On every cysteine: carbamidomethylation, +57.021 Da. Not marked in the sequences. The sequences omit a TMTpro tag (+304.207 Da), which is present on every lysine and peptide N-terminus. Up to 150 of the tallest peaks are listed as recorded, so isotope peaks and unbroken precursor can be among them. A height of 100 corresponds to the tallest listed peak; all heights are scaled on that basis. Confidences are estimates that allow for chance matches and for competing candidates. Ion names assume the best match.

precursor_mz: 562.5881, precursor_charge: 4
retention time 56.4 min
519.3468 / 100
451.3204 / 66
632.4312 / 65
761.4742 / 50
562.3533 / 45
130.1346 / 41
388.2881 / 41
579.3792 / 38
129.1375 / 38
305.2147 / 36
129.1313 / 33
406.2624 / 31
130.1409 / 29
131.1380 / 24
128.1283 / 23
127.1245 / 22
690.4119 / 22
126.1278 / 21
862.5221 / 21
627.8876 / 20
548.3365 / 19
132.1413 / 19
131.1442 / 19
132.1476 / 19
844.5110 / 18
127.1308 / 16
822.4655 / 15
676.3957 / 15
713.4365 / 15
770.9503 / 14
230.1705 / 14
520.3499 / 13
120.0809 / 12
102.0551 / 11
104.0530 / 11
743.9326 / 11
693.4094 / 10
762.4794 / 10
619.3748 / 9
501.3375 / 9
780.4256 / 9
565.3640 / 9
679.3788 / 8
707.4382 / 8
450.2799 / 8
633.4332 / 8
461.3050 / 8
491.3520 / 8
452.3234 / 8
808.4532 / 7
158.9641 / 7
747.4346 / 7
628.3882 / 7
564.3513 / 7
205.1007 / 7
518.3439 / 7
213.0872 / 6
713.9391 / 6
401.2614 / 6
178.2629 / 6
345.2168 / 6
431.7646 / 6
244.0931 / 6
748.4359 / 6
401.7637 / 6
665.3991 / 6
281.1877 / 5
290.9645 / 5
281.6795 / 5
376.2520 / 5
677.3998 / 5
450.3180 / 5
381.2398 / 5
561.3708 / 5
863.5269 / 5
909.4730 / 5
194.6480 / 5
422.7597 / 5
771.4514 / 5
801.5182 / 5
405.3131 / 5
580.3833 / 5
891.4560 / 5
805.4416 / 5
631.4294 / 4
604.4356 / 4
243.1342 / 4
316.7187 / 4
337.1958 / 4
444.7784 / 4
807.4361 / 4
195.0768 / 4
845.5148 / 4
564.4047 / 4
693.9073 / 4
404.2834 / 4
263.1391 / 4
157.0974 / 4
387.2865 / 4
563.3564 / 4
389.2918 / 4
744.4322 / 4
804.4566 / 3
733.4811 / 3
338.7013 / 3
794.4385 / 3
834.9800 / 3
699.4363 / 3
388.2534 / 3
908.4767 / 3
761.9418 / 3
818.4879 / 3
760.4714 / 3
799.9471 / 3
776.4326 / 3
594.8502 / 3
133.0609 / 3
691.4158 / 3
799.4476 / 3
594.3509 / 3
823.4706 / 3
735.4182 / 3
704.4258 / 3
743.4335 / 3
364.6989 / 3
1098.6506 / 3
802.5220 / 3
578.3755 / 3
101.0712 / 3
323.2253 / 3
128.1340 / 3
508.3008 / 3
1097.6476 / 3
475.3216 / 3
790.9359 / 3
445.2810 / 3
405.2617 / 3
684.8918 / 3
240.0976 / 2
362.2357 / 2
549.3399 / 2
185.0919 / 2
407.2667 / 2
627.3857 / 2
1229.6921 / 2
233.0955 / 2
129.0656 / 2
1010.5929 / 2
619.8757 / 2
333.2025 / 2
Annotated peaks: {"451.32": "y1+", "579.38": "y2+", "707.44": "y3+", "822.47": "y4+", "627.89": "y5++", "693.41": "y6++", "743.93": "y7++", "808.45": "y8++", "406.26": "b1+", "519.35": "b2+", "632.43": "b3+", "761.47": "b4+", "862.52": "b5+", "713.44": "b7++", "770.95": "b8++", "834.98": "b9++", "561.37": "y2-H2O+", "281.68": "y2-NH3++", "690.41": "y3-NH3+", "804.46": "y4-H2O+", "805.44": "y4-NH3+", "619.37": "y5-NH3++", "684.89": "y6-NH3++", "735.42": "y7-NH3++", "799.45": "y8-H2O++", "501.34": "b2-H2O+", "844.51": "b5-H2O+", "704.43": "b7-H2O++", "761.94": "b8-H2O++", "491.35": "a2+", "604.44": "a3+", "733.48": "a4+", "205.10": "int(TM-CO)", "233.10": "int(TM)", "243.13": "int(IE)", "244.09": "int(DQ)", "548.34": "int(KD)", "564.35": "int(MK)", "665.40": "int(TMK)", "676.40": "int(KDQ)", "679.38": "int(MKD)", "780.43": "int(TMKD)", "794.44": "int(ETMK)", "807.44": "int(MKDQ)", "101.07": "imm(Q)", "102.06": "imm(E)", "104.05": "imm(M)", "305.21": "tag ion", "126.13": "reporter", "127.12": "reporter", "127.13": "reporter", "128.13": "reporter", "128.13": "reporter", "129.13": "reporter", "129.14": "reporter", "130.13": "reporter", "130.14": "reporter", "131.14": "reporter", "131.14": "reporter", "132.14": "reporter", "132.15": "reporter", "407.27": "b1+ 13C", "452.32": "y1+ 13C", "520.35": "b2+ 13C", "549.34": "int(KD) 13C", "580.38": "y2+ 13C", "619.88": "y5-NH3++ 13C", "628.39": "y5++ 13C", "633.43": "b3+ 13C", "677.40": "int(KDQ) 13C", "691.42": "y3-NH3+ 13C", "693.91": "y6++ 13C", "713.94": "b7++ 13C", "744.43": "y7++ 13C", "762.48": "b4+ 13C", "771.45": "b8++ 13C", "799.95": "y8-H2O++ 13C", "823.47": "y4+ 13C", "845.51": "b5-H2O+ 13C", "863.53": "b5+ 13C"}
Assignment: TIIETMKDQQK
Conf.: 99%
Other candidates: -
Modified residues: only the fixed ones
Chemical formula: C80[13C]21H174N18[15N]6O29S
Monoisotopic mass: 2246.3126 Da
Explained intensity: 75%
Cleavages seen: 10 of 10
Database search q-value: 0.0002
Source protein: SH3 domain-containing kinase-binding protein 1 (Sh3kbp1, Q8R550)
Position in protein: 665-675
Precursor neutral mass: 2246.323 Da

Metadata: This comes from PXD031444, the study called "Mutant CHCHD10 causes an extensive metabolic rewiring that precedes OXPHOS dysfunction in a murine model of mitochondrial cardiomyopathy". Sample species: Mus musculus. Conditions of this sample: material: heart. The protease here was trypsin. Instrument = Orbitrap Fusion Lumos; fragmentation = HCD.